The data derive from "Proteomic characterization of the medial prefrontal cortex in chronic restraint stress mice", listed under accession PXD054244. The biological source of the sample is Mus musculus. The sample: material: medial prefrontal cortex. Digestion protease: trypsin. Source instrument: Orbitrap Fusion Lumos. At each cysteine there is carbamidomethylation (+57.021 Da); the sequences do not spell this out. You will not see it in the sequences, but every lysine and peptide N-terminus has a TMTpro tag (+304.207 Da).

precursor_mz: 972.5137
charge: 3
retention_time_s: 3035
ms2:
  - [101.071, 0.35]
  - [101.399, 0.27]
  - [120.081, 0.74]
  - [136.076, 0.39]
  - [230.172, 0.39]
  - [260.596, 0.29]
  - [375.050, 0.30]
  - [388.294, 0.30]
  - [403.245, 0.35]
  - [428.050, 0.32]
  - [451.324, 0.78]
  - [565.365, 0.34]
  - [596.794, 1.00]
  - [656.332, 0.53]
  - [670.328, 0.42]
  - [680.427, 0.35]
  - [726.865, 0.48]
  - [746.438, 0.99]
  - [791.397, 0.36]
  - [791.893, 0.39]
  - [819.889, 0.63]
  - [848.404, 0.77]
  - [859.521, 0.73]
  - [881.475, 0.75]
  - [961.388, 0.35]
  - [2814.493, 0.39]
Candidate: RDENVCNFLEGGLLIGGSDNK
Est. probability: 90%
Alternative assignments: none
Mods: only the fixed ones
Theoretical neutral mass: 2914.5104 Da
Precursor mass error: +3.0 ppm
Share of listed intensity explained: 51%
Source protein: AP-3 complex subunit sigma-1 (Ap3s1, Q9DCR2)
Position in protein: 42-62
Organism: Mus musculus
Neutral mass: 2914.519 Da
Order not fixed by the main ion series: R1-N7, G16-D19
Assigned peaks: 120.081: F immonium, 451.324: y1, 565.365: y2, 596.794: b7 2+, 670.328: b8 2+, 726.865: b9 2+, 791.397: b10 2+, 791.893: b10 2+ isotope, 819.889: b11 2+, 848.404: b12 2+, 881.475: y6